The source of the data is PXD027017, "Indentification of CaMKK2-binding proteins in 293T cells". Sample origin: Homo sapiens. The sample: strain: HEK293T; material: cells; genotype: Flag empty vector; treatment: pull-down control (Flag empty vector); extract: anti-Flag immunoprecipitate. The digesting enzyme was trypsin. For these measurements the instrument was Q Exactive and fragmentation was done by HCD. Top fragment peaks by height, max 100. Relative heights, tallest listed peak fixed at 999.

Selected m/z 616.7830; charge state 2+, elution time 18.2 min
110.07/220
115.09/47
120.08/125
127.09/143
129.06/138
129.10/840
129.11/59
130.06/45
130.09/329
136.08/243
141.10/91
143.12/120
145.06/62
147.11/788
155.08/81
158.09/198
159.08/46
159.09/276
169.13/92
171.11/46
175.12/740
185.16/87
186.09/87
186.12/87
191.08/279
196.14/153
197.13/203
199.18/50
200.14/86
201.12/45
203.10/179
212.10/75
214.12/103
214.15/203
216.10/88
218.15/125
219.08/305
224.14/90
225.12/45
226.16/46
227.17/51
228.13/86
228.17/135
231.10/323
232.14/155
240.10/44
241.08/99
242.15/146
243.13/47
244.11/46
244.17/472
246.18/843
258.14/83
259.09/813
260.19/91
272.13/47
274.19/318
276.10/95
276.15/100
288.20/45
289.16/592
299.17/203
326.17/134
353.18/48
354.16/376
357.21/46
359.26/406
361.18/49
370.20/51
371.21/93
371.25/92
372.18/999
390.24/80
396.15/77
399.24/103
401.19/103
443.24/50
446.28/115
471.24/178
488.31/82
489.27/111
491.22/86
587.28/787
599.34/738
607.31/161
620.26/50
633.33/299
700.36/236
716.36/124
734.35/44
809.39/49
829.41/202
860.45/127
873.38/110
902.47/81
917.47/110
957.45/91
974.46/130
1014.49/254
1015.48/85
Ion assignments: 155.08 = b2-CH4SO; 158.09 = y1-NH3; 175.12 = y1; 191.08 = a2; 212.10 = b3-CH4SO; 219.08 = b2; 232.14 = y2; 276.10 = b3; 361.18 = y3; 587.28 = y5; 700.36 = y6; 829.41 = y7; 957.45 = y8; 1014.49 = y9
Match: M[+15.9949]AGQEIPEEGR, firm
Modified residues: oxidation on M1 | Protein: WW domain-binding protein 11 (WBP11, Q9Y2W2) | Position in protein: 337-347 | Neutral mass: 1231.551 Da | Order not fixed by the main ion series: M1-A2, P7-E8